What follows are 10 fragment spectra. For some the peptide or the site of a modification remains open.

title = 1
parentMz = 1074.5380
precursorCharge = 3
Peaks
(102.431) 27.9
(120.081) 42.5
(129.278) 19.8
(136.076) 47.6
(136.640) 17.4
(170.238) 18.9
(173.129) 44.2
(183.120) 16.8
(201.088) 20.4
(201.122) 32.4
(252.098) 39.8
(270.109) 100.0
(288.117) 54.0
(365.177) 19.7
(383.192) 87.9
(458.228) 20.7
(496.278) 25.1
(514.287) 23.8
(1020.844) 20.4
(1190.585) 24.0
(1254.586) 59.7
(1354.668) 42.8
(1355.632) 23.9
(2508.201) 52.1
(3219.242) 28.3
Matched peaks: [(2508.201, "y(22)"), (1254.586, "y(22)^2"), (1354.668, "y(24)^2 +SL"), (201.088, "b(2) +EA"), (288.117, "b(3) +S"), (514.287, "b(5) +IL"), (270.109, "b(3)-18"), (383.192, "b(4)-18"), (496.278, "b(5)-18"), (173.129, "int SI-28"), (201.122, "int SI"), (458.228, "int SLEQ"), (136.076, "imm Y")]
Best hit: EASILSLEQGYTSYTANAGLYSLREEISR - 60%; other - 40%

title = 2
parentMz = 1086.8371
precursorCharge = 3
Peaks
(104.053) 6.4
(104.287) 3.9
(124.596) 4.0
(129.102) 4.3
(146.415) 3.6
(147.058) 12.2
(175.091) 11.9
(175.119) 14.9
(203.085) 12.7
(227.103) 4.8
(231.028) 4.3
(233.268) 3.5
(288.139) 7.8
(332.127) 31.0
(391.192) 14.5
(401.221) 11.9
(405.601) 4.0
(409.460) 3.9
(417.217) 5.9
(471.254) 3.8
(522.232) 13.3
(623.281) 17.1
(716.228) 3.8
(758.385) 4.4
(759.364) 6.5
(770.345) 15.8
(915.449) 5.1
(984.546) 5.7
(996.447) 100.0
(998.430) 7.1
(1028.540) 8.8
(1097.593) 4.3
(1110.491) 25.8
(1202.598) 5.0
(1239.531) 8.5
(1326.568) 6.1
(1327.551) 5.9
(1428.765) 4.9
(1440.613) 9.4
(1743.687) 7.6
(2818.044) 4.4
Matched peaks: [(175.119, "y(1) +R"), (391.192, "y(3) +SE"), (522.232, "y(4) +M"), (623.281, "y(5) +T"), (770.345, "y(6) +F"), (996.447, "y(8) +PE"), (1110.491, "y(9) +N"), (1239.531, "y(10) +E"), (1326.568, "y(11) +S"), (1440.613, "y(12) +N"), (1743.687, "y(15) +DST"), (203.085, "b(2) +MA"), (332.127, "b(3) +E"), (759.364, "b(7)"), (915.449, "b(9) +GV"), (1028.540, "b(10) +L"), (1202.598, "b(11) +C[+71.0371]"), (1428.765, "b(13) +LL"), (758.385, "b(14)^2 +S"), (175.091, "a(2)"), (227.103, "int PE"), (288.139, "int LC[+71.0371]"), (401.221, "int LC[+71.0371]L"), (104.053, "imm M")]
Best hit: MAEIGKEGVLC[+71.0371]LLSDSTNSENPEFTMSER - 90%

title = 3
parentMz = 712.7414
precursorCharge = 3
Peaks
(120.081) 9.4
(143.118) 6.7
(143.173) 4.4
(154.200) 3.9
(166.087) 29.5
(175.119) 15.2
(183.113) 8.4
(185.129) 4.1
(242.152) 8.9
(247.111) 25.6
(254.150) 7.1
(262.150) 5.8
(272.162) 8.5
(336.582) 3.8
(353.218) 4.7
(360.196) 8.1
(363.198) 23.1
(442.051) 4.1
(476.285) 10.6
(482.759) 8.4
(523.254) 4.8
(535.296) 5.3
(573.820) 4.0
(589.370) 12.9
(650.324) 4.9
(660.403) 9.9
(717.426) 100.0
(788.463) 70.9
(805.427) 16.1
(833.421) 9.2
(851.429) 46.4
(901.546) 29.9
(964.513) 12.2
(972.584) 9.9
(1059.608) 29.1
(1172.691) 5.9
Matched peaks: [(175.119, "y(1) +R"), (262.150, "y(2) +S"), (363.198, "y(3) +T"), (476.285, "y(4) +L"), (589.370, "y(5) +I"), (660.403, "y(6) +A"), (717.426, "y(7) +G"), (788.463, "y(8) +A"), (901.546, "y(9) +L"), (972.584, "y(10) +A"), (1059.608, "y(11) +S"), (1172.691, "y(12) +L"), (247.111, "b(2) +VM(ox)"), (360.196, "b(3) +I"), (523.254, "b(4) +Y"), (851.429, "b(8)"), (964.513, "b(9) +L"), (183.113, "b(2)-64"), (833.421, "b(8)-18"), (185.129, "int LA"), (242.152, "int LAG"), (254.150, "int SLA-18"), (272.162, "int SLA")]
Best hit: VM(ox)IYSLAGLLSALAGAILTSR - 99%
Modified residues: oxidation on M2
Calculated monoisotopic mass: 2135.2024 Da
Bond coverage: 16 of 20

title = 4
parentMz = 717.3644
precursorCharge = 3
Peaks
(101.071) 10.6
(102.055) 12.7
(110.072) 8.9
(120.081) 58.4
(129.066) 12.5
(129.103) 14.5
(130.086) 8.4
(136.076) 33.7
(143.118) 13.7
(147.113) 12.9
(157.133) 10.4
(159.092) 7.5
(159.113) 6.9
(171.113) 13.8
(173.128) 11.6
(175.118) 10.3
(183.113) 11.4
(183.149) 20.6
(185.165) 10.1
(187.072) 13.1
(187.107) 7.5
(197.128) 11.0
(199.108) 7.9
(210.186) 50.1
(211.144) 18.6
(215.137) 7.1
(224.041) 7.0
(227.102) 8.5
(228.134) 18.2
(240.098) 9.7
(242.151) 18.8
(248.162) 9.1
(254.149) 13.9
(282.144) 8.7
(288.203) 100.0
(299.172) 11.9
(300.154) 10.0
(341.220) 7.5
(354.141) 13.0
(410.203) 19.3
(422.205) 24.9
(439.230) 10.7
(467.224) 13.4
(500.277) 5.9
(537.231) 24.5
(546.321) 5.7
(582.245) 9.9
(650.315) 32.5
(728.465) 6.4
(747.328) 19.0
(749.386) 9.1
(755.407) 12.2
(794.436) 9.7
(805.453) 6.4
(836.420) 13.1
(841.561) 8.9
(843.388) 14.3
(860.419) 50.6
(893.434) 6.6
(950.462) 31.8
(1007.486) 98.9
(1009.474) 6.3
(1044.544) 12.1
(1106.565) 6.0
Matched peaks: [(147.113, "y(1) +K"), (248.162, "y(2) +T"), (422.205, "y(3) +C[+71.0371]"), (537.231, "y(4) +D"), (650.315, "y(5) +I"), (749.386, "y(6) +V"), (836.420, "y(7) +S"), (893.434, "y(8) +G"), (950.462, "y(9) +G"), (1007.486, "y(10) +G"), (1106.565, "y(11) +V"), (747.328, "b(6)"), (860.419, "b(7) +L"), (1044.544, "b(9) +LA"), (129.103, "y(1)-18"), (130.086, "y(1)-17"), (410.203, "y(7)-17^2"), (240.098, "b(2)-18"), (354.141, "b(3)-18"), (467.224, "b(4)-18"), (582.245, "b(5)-18"), (843.388, "b(7)-17"), (102.055, "a(1)"), (143.118, "int AV-28"), (159.113, "int SV-28"), (171.113, "int AV"), (187.107, "int SV"), (228.134, "int NI"), (341.220, "int LAVG"), (101.071, "imm Q"), (120.081, "imm F")]
Best hit: EQNIDFLLAVGGGSVIDC[+71.0371]TK - 90%

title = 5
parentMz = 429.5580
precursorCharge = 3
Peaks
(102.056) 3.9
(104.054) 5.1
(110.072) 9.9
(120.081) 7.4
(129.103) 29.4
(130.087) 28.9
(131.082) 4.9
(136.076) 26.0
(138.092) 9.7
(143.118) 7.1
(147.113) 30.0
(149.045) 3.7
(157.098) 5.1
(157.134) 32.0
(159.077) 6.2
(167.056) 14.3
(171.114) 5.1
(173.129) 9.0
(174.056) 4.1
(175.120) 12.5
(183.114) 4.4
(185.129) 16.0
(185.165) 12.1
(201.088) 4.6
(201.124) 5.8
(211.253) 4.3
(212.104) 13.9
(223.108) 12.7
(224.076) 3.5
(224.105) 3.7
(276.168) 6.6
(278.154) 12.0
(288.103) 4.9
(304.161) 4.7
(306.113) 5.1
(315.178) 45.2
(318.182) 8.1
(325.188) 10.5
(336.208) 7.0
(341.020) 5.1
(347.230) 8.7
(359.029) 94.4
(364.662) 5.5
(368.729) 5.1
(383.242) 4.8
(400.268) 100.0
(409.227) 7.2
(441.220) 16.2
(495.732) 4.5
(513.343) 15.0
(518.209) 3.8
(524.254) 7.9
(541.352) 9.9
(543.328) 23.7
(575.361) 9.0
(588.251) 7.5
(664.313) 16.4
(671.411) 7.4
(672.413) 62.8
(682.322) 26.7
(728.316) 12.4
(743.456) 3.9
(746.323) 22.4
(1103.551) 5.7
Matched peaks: [(147.113, "y(1) +K"), (278.154, "y(2) +M"), (441.220, "y(3) +Y"), (588.251, "y(4) +M(ox)"), (746.323, "y(6) +GT"), (315.178, "b(3) +RTG"), (541.352, "b(5) +LI"), (129.103, "y(1)-18"), (130.087, "y(1)-17"), (524.254, "y(4)-64"), (682.322, "y(6)-64"), (728.316, "y(6)-18"), (364.662, "y(6)-18^2"), (288.103, "int GTM(ox)-18"), (306.113, "int GTM(ox)"), (104.054, "imm M"), (136.076, "imm Y")]
Best hit: RTGLIGTM(ox)YMK - 99%
Modified residues: oxidation on M8
Calculated monoisotopic mass: 1285.6523 Da
Bond coverage: 6 of 10

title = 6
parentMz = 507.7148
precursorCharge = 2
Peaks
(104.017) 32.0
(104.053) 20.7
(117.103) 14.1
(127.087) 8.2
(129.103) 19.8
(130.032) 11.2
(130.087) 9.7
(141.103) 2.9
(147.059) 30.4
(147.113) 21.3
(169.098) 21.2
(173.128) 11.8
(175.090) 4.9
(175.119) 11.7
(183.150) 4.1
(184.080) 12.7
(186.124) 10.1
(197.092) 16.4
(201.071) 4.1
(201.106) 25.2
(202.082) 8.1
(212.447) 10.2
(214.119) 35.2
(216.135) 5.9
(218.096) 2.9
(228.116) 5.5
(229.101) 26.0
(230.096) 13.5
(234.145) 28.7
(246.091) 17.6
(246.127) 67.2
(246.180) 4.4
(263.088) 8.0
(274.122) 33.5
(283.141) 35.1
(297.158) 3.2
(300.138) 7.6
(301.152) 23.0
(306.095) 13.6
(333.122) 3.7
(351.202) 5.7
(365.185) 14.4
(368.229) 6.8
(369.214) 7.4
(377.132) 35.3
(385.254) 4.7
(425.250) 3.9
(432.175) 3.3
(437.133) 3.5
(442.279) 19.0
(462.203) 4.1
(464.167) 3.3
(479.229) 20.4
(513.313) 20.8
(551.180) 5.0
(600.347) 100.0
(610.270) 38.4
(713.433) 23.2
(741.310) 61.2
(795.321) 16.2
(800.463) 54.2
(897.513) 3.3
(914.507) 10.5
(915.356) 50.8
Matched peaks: [(147.113, "y(1) +K"), (234.145, "y(2) +S"), (365.185, "y(3) +M"), (479.229, "y(4) +N"), (610.270, "y(5) +M"), (741.310, "y(6) +M"), (915.356, "y(7) +C[+71.0371]"), (274.122, "b(2) +VC[+71.0371]"), (129.103, "y(1)-18"), (130.087, "y(1)-17"), (216.135, "y(2)-18"), (462.203, "y(4)-17"), (246.127, "a(2)"), (333.122, "int NMS"), (377.132, "int MMN"), (437.133, "int C[+71.0371]MM"), (464.167, "int MNMS"), (551.180, "int C[+71.0371]MMN"), (104.053, "imm M")]
Best hit: VC[+71.0371]MMNMSK - 90%

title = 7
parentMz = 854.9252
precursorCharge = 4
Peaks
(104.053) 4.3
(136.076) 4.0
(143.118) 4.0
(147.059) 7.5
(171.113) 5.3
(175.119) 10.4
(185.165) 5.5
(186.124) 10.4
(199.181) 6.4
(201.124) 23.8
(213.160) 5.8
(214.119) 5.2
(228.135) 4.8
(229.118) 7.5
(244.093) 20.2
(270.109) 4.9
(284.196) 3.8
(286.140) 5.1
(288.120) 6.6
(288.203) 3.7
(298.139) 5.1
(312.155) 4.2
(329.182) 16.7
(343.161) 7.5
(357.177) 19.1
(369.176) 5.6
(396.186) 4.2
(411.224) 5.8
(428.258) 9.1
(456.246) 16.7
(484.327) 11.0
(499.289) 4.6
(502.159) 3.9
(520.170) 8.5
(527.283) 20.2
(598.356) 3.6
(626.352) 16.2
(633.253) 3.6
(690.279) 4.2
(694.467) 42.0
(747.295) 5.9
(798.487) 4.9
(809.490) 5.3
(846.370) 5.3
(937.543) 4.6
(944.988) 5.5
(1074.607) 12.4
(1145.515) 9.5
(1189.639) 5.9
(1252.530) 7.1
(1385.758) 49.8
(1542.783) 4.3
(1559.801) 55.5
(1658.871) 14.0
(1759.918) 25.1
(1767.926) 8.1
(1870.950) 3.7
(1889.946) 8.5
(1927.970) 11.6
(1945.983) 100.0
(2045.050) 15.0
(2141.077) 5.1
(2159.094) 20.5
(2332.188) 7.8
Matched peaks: [(175.119, "y(1) +R"), (288.203, "y(2) +L"), (484.327, "y(4) +PV"), (694.467, "y(6) +PL"), (809.490, "y(7) +D"), (937.543, "y(8) +Q"), (1074.607, "y(9) +H"), (1189.639, "y(10) +D"), (1385.758, "y(12) +PV"), (1559.801, "y(13) +C[+71.0371]"), (1658.871, "y(14) +V"), (1759.918, "y(15) +T"), (944.988, "y(16)^2 +E"), (1945.983, "y(17) +G"), (2045.050, "y(18) +V"), (2159.094, "y(19) +N"), (244.093, "b(3) +AGD"), (357.177, "b(4) +L"), (456.246, "b(5) +V"), (527.283, "b(6) +A"), (626.352, "b(7) +V"), (1145.515, "b(12)"), (1542.783, "y(13)-17"), (1870.950, "y(16)-18"), (1927.970, "y(17)-18"), (2141.077, "y(19)-18"), (329.182, "a(4)"), (499.289, "a(6)"), (598.356, "a(7)"), (143.118, "int VA-28"), (171.113, "int VA"), (185.165, "int LV-28"), (186.124, "int NV-28"), (201.124, "int TV"), (213.160, "int LV"), (214.119, "int NV"), (228.135, "int IN"), (229.118, "int DL"), (270.109, "int GET-18"), (284.196, "int LVA"), (286.140, "int GDL"), (288.120, "int GET"), (312.155, "int PVD"), (343.161, "int DIN"), (104.053, "imm M")]
Best hit: AGDLVAVSGMEDINVGETVC[+71.0371]PVDHQDPLPVLR - 90%

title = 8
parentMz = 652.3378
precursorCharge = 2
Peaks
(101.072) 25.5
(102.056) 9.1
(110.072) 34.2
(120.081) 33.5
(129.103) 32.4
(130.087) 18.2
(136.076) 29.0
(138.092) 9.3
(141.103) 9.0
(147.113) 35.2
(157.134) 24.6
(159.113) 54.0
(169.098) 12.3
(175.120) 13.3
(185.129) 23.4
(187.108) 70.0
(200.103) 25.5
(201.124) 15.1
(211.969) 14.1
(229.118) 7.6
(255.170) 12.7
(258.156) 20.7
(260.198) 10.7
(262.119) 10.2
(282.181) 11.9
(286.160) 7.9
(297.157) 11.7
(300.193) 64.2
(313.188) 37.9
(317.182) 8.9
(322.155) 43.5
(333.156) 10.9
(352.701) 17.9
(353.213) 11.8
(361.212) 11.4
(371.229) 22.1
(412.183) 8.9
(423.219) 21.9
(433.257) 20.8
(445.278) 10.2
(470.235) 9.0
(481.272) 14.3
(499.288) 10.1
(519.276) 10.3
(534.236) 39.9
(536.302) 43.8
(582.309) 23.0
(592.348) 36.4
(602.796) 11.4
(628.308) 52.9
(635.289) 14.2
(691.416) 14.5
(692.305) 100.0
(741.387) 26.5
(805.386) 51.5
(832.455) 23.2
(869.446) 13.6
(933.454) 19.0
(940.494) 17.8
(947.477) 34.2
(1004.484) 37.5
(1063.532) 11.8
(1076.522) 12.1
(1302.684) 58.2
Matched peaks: [(175.120, "y(1) +R"), (322.155, "y(2) +M(ox)"), (534.236, "y(4) +PD"), (635.289, "y(5) +T"), (692.305, "y(6) +G"), (805.386, "y(7) +L"), (933.454, "y(8) +Q"), (1004.484, "y(9) +A"), (187.108, "b(2) +SV"), (300.193, "b(3) +I"), (371.229, "b(4) +A"), (499.288, "b(5) +Q"), (258.156, "y(2)-64"), (470.235, "y(4)-64"), (628.308, "y(6)-64"), (741.387, "y(7)-64"), (869.446, "y(8)-64"), (940.494, "y(9)-64"), (169.098, "b(2)-18"), (282.181, "b(3)-18"), (159.113, "a(2)"), (313.188, "int IAQ"), (101.072, "imm Q")]
Best hit: SVIAQLGTPDM(ox)R - 99%
Modified residues: oxidation on M11
Calculated monoisotopic mass: 1302.6602 Da
Bond coverage: 9 of 11

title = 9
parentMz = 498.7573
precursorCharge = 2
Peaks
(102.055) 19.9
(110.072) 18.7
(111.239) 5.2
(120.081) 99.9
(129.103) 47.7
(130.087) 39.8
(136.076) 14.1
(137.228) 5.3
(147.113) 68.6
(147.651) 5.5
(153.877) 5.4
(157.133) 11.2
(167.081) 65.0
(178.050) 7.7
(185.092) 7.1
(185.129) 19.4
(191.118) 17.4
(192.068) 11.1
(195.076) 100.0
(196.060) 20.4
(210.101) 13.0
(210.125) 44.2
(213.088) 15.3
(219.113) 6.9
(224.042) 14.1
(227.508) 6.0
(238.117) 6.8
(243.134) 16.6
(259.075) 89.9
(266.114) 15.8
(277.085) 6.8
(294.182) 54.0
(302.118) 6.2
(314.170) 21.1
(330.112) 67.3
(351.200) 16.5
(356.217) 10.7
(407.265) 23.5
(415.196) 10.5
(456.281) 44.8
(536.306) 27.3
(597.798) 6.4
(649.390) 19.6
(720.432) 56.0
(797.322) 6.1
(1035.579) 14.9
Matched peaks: [(147.113, "y(1) +K"), (294.182, "y(2) +F"), (407.265, "y(3) +L"), (536.306, "y(4) +E"), (649.390, "y(5) +L"), (720.432, "y(6) +A"), (277.085, "b(2) +EM(ox)"), (129.103, "y(1)-18"), (130.087, "y(1)-17"), (213.088, "b(2)-64"), (259.075, "b(2)-18"), (330.112, "b(3)-18"), (102.055, "a(1)"), (157.133, "int AL-28"), (185.129, "int AL"), (243.134, "int LE"), (314.170, "int ALE"), (356.217, "int LEL"), (120.081, "imm F")]
Best hit: EM(ox)ALELFK - 90%
Modified residues: oxidation on M2
Calculated monoisotopic mass: 995.4998 Da
Bond coverage: 6 of 7

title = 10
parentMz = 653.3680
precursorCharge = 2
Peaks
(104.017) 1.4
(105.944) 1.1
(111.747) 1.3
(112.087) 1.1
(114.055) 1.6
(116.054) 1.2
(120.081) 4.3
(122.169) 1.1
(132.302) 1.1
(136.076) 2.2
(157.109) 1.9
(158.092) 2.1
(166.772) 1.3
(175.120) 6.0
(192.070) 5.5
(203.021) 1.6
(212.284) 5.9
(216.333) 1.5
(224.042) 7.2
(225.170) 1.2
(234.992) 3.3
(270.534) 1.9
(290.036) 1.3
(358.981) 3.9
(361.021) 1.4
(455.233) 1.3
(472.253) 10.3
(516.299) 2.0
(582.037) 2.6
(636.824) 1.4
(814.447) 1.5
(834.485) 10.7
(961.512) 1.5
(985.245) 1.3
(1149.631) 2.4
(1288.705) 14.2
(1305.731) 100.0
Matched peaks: [(175.120, "y(1) +R"), (834.485, "y(8)"), (1149.631, "y(11) +LSD"), (472.253, "b(4)"), (814.447, "b(8)"), (961.512, "b(9) +F"), (157.109, "y(1)-18"), (158.092, "y(1)-17"), (1305.731, "prec"), (112.087, "imm R-17"), (120.081, "imm F")]
Best hit: RLSDGTLAFIGR - 90%
Modified residues: none
Calculated monoisotopic mass: 1304.7201 Da
Bond coverage: 5 of 11

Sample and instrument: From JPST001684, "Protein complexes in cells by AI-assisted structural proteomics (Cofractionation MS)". Source organism: Bacillus subtilis subsp. subtilis str. 168. Proteolysis was carried out with trypsin. MS/MS acquired on Q Exactive.